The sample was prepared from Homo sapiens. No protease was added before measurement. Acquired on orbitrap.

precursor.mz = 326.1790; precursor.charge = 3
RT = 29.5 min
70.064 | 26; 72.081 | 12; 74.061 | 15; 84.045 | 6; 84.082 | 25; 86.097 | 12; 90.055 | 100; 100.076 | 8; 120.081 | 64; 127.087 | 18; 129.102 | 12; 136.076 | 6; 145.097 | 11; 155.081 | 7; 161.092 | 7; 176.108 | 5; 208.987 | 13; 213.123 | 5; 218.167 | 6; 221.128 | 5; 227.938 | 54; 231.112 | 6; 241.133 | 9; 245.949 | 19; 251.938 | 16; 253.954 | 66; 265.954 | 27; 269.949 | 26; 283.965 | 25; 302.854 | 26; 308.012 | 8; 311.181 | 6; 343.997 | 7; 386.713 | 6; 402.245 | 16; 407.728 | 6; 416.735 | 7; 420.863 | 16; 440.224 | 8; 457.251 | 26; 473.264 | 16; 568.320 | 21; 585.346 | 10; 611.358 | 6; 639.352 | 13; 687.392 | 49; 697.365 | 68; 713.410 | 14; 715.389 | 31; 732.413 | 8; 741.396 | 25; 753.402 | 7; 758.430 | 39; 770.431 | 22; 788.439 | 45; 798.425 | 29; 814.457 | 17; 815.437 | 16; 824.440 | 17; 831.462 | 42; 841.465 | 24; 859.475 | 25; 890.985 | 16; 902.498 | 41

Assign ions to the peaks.
imm(P) (70.064), imm(T) (74.061), imm(E-H2O) (84.045), imm(K-NH3) (84.082), y1 (90.055), imm(F) (120.081), a2 (127.087), b2 (155.081), y2 (161.092), b3 (311.181), b4 (440.224), b5 (568.320), a6 (687.392), b6 (715.389), b7-H2O (798.425)

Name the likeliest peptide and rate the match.
GPREKFTAA
Confidence: 0.99
Also possible: n/a